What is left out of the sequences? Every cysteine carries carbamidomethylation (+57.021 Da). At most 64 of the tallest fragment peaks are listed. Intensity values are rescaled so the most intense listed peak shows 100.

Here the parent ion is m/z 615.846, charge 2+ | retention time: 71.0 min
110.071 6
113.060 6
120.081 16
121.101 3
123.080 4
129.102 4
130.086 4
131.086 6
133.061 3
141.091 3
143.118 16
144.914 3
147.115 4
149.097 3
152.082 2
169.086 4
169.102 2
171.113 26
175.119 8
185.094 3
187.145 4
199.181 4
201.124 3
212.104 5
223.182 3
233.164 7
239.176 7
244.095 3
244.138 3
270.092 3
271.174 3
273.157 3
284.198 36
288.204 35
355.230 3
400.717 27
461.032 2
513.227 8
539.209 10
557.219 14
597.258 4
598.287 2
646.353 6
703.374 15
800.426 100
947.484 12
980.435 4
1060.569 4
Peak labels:
ion	m/z
y1	175.119
y2	288.204
y6	646.353
y7	703.374
y8	800.426
y8^2	400.717
b2	171.113
b3	284.198
y2-NH3	271.174
a2	143.118
PGG internal	212.104
PGGSVD internal	513.227
immonium F	120.081
Top candidate: GILFPGGSVDLR
Probability correct: 0.99
PTMs: none; Molecular formula: C56H91N15O16; Calculated mass: 1229.6768 Da; Backbone bonds with an ion: 7 of 11; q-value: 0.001; Organism: Homo sapiens; Termini: one end was not made by the enzyme; Stretches of unproven order: G1-I2, G7-D10

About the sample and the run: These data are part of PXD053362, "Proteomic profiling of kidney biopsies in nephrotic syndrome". The sample derives from Homo sapiens. Sample conditions: material: laser-microdissected kidney biopsy tissue (FFPE); clinical group: idiopathic nephrotic syndrome. The digest was prepared with trypsin. The mass spectrometer used was Orbitrap Exploris 480, with HCD as the fragmentation method.